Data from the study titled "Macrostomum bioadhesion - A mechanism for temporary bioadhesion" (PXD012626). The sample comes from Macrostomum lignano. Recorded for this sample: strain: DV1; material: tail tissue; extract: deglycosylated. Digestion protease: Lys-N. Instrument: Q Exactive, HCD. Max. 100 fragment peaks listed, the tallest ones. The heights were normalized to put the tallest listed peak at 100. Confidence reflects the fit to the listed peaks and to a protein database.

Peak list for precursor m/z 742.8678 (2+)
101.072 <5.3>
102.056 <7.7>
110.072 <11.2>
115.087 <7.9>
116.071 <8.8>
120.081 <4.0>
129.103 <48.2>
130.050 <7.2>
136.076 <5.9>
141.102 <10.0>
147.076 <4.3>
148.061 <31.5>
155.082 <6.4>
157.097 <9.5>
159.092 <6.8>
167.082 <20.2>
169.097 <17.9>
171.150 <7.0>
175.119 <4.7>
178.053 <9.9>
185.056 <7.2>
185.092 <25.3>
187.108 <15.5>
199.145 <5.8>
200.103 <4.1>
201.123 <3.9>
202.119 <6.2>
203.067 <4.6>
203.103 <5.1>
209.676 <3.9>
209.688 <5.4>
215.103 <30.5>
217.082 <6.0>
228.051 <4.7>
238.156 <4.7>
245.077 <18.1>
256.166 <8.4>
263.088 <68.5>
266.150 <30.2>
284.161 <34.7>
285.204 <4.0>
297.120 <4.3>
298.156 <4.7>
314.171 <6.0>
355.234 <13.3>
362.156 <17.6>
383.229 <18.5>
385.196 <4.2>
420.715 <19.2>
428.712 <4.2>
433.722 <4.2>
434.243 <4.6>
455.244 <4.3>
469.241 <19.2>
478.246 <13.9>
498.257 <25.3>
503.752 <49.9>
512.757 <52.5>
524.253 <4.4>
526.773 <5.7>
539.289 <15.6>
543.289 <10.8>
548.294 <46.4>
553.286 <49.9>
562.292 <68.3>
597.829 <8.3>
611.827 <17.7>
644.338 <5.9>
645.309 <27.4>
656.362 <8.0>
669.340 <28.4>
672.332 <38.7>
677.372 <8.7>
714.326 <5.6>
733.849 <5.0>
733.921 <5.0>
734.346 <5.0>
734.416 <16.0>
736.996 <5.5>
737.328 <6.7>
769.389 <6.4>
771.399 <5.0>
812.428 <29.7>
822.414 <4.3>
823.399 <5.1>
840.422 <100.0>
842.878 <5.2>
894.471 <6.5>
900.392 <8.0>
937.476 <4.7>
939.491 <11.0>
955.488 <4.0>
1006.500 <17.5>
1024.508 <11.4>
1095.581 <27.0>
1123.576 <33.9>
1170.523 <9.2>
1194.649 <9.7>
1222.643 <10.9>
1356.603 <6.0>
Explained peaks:
| m/z | ion |
|---|---|
| 148.061 | y1 +E |
| 263.088 | y2 +D |
| 362.156 | y3 +V |
| 645.309 | y6 +PSV |
| 285.204 | b2 +KR |
| 543.289 | b4 +EE |
| 672.332 | b5 +E |
| 769.389 | b6 +P |
| 385.196 | b6++ |
| 840.422 | b7 +A |
| 420.715 | b7++ |
| 937.476 | b8 +P |
| 469.241 | b8++ |
| 1024.508 | b9 +S |
| 512.757 | b9++ |
| 1123.576 | b10 +V |
| 562.292 | b10++ |
| 1222.643 | b11 +V |
| 611.827 | b11++ |
| 669.340 | b12++ +D |
| 130.050 | y1-H2O |
| 245.077 | y2-H2O |
| 822.414 | b7-H2O |
| 823.399 | b7-NH3 |
| 1006.500 | b9-H2O |
| 503.752 | b9-H2O++ |
| 553.286 | b10-H2O++ |
| 644.338 | a5 |
| 812.428 | a7 |
| 1095.581 | a10 |
| 1194.649 | a11 |
| 734.346 | p-NH3++ |
| 141.102 | internal PA-CO |
| 157.097 | internal PS-CO |
| 167.082 | internal PS-H2O |
| 169.097 | internal PA |
| 171.150 | internal VV-CO |
| 185.092 | internal PS |
| 187.108 | internal SV |
| 199.145 | internal VV |
| 215.103 | internal VD |
| 266.150 | internal PAP |
| 284.161 | internal PSV |
| 314.171 | internal VVD |
| 383.229 | internal PSVV |
| 498.257 | internal PSVVD |
| 102.056 | E immonium |
Likeliest peptide: KREEEPAPSVVDE
Confidence: 0.99
Mods: none; Molecular formula: C62H101N17O25; Calculated monoisotopic mass: 1483.7155 Da; Matched intensity: 71%; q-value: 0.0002; Protein's organism: Macrostomum lignano; Observed mass: 1483.721 Da